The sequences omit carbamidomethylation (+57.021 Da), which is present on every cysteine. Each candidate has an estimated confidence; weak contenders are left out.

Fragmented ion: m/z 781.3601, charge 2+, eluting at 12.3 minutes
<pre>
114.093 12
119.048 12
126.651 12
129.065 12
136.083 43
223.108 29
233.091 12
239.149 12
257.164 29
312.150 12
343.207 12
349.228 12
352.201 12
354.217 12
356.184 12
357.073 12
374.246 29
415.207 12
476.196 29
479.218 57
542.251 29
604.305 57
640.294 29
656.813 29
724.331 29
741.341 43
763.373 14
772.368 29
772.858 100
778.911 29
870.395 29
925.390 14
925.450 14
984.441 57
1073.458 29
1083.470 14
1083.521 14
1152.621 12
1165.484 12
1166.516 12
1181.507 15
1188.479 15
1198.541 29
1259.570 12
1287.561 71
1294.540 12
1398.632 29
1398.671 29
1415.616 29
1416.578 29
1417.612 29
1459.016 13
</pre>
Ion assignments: 374.246 -> y3 +VQK | 604.305 -> y5 +DD | 741.341 -> y6 +H | 870.395 -> y7 +E | 984.441 -> y8 +N | 1083.521 -> y9 +V | 542.251 -> y9++ | 1198.541 -> y10 +D | 1398.632 -> y12 +SL | 479.218 -> b4 | 1073.458 -> b9 | 1188.479 -> b10 +D | 1287.561 -> b11 +V | 1415.616 -> b12 +Q | 257.164 -> y2-H2O | 724.331 -> y6-NH3 | 1181.507 -> y10-NH3 | 233.091 -> b2-H2O | 223.108 -> a2 | 772.368 -> prec-H2O++ | 772.858 -> prec-NH3++
Top candidate: YSLDVNEHDDVQK (99%)
Theoretical neutral mass: 1560.7056 Da
Cleavages seen: 11 of 12
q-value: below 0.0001
Neutral mass: 1560.706 Da
Order not shown by the fragments: S2-L3

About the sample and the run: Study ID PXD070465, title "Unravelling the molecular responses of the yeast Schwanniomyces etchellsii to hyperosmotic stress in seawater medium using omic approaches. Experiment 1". Recorded for this sample: organism: Schwanniomyces etchellsii; strain: CECT 11406; material: yeast cells. Digestion: trypsin. Recorded on TripleTOF 6600+.